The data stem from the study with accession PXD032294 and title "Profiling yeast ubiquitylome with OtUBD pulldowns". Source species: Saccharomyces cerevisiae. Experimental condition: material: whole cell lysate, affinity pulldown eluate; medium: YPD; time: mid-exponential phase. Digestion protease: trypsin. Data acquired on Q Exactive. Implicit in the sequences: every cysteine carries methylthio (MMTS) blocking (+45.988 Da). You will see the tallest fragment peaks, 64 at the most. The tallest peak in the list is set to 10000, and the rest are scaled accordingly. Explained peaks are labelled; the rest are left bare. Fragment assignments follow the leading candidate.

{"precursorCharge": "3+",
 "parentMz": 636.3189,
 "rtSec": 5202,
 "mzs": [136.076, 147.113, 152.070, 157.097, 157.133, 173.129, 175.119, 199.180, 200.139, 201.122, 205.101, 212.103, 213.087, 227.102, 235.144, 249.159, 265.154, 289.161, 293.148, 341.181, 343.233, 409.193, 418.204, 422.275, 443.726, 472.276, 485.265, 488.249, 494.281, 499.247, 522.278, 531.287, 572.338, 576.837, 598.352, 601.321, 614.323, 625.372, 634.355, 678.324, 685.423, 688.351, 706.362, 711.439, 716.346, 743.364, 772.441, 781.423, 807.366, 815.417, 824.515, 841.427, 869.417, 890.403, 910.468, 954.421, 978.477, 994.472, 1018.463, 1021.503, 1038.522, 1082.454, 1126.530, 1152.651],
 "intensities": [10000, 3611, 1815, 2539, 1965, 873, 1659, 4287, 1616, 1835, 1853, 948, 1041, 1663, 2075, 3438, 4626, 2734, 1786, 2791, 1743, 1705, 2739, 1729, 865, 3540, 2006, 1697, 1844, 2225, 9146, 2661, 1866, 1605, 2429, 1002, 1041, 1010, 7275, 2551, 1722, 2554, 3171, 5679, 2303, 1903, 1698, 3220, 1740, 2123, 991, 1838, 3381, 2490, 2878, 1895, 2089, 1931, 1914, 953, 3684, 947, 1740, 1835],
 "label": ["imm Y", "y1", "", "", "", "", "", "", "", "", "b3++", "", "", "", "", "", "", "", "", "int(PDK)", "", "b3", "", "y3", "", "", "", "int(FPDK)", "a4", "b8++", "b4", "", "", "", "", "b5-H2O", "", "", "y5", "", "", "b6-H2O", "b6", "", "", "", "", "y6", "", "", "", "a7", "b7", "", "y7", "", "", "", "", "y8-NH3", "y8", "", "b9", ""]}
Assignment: DRHLPSYQEFPDKFK (almost certain)
Error: -1.3 ppm | Bonds covered: 9 of 14 | Taxon: Saccharomyces cerevisiae | Precursor neutral mass: 1905.935 Da